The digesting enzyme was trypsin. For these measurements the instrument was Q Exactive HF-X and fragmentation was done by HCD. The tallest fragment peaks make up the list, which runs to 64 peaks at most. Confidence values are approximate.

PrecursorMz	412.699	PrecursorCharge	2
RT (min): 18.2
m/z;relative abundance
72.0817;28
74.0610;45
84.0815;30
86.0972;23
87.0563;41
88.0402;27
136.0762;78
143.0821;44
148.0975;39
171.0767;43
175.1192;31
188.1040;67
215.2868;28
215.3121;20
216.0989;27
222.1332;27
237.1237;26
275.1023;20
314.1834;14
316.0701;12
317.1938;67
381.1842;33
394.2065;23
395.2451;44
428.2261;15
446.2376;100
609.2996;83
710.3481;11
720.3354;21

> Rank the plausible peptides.
* NTYEAAR: very strong, 99%

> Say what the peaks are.
175.1192 (y1), 317.1938 (y3), 446.2376 (y4), 609.2996 (y5), 710.3481 (y6), 216.0989 (b2), 428.2261 (y4-H2O), 87.0563 (a1), 188.1040 (a2), 143.0821 (int AA), 74.0610 (imm(T)), 136.0762 (imm(Y))